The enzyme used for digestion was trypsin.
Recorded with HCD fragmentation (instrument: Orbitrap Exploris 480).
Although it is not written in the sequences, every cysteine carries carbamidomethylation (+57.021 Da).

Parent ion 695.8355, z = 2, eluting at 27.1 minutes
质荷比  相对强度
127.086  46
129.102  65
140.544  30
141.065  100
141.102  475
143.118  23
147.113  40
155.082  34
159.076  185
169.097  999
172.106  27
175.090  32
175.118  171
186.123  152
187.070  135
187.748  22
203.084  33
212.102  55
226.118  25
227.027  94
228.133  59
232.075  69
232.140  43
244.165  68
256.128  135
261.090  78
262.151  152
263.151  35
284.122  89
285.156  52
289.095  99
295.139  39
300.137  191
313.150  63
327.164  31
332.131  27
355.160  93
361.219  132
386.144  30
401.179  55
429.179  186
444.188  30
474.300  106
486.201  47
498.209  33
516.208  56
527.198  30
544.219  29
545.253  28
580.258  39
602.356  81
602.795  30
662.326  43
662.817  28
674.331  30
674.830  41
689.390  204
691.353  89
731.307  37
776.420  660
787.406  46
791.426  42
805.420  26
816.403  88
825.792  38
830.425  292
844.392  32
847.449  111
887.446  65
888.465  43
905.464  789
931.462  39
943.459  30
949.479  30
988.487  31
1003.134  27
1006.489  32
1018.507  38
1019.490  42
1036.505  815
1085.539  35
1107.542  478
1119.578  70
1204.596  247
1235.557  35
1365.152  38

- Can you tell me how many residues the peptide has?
  Residues: 13.

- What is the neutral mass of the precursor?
  The neutral mass is 1389.656 Da, from (m/z − 1.00728) × 2.

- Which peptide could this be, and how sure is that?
  GEPAMESSQIVSR
Reliability: 99%
Other contenders: nothing close

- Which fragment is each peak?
  PA-28 internal 141.102, a2 159.076, PA internal 169.097, AM-28 internal 175.090, y1 175.118, b2 187.070, AM internal 203.084, a3 256.128, ME internal 261.090, y2 262.151, b3 284.122, PAM internal 300.137, a4 327.164, b4 355.160, y3 361.219, EPAM internal 429.179, y4 474.300, b5 486.201, PAMES internal 516.208, y5 602.356, y11^2+ 602.795, y6 689.390, y7 776.420, y8-18 887.446, y8 905.464, y9 1036.505, y10 1107.542, y11 1204.596

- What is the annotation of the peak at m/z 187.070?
  mz=187.070; ion=b2; description=the first 2 residues (GE), charge 1+